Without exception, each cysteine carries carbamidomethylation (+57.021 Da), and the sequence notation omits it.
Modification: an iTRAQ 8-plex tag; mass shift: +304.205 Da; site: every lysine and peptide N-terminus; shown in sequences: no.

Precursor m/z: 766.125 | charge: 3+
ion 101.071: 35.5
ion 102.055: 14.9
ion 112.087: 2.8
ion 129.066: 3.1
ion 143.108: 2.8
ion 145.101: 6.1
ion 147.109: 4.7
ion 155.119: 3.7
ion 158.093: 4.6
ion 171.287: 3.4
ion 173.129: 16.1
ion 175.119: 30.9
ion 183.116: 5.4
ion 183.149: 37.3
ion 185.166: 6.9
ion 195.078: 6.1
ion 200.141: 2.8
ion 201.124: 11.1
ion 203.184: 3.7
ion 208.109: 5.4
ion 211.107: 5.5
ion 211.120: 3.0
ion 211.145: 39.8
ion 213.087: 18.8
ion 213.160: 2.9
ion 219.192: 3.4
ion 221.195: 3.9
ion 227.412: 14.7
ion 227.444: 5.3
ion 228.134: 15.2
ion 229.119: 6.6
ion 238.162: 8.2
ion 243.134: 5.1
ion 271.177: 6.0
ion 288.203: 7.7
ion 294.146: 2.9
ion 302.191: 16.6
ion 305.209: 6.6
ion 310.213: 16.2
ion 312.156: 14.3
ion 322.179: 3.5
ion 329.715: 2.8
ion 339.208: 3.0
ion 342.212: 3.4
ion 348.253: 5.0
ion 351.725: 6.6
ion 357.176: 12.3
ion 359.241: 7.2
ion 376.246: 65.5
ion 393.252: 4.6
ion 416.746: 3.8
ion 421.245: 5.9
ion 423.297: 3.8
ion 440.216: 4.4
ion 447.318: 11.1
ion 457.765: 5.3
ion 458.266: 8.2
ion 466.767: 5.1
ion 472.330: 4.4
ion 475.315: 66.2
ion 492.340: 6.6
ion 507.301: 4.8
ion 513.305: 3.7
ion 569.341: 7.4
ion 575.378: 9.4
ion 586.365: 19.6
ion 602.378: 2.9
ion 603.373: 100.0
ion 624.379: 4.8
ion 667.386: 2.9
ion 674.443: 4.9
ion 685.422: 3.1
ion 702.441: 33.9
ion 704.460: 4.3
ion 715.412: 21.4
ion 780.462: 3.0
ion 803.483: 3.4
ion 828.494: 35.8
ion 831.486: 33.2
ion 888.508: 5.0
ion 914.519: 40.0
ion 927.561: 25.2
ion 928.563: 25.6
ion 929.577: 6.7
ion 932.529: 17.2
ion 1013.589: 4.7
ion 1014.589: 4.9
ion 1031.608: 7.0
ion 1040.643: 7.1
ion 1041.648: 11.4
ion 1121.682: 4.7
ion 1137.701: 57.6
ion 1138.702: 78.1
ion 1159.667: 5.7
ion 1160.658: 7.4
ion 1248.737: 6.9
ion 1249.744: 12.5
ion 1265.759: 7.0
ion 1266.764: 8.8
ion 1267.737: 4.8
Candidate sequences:
- AVQVETVQPLVLENLALR, near certain, 99%
Modifications: only the fixed ones | Monoisotopic mass: 2295.3469 Da | Bond coverage: 17 of 17 | Protein: RAN guanine nucleotide release factor (RANGRF, A0A8C2S8L8) | Protein positions: 79-96 | Measured neutral mass: 2295.353 Da | Order taken from the database: none
Peak identities:
ion	m/z
Imm-Q	101.071
Imm-E	102.055
Imm-R-NH3	112.087
y1-NH3	158.093
int. TV-CO	173.129
y1	175.119
int. PL-CO	183.149
int. LV-CO	185.166
int. VQ-CO	200.141
int. TV	201.124
int. VE-H2O	211.107
int. PL	211.145
int. LV	213.160
int. VQ	228.134
int. VE	229.119
int. LE	243.134
y2-NH3	271.177
y2	288.203
int. PLV	310.213
y3-NH3	342.212
a1	348.253
int. QVE	357.176
y3	359.241
b1	376.246
int. PLVL	423.297
a2	447.318
y4	472.330
b2	475.315
y5-NH3	569.341
a3	575.378
y5	586.365
b3	603.373
y11-H2O²⁺	624.379
b4-NH3	685.422
b4	702.441
y6	715.412
y7	828.494
b5	831.486
b6-H2O	914.519
y8	927.561
y8 iso1	928.563
b6	932.529
b7-H2O	1013.589
b7-NH3	1014.589
b7	1031.608
y9	1040.643
y10	1137.701
y10 iso1	1138.702
b8	1159.667
y11-NH3	1248.737
y11	1265.759
y11 iso1	1266.764

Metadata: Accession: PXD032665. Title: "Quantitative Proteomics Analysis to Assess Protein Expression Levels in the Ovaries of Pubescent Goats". Source organism: Capra hircus. Experimental condition: strain: Anhui white goat; material: ovary; itraq mix: prepubertal and pubertal ovaries. Digestion protease: trypsin. Instrument of acquisition: Q Exactive HF.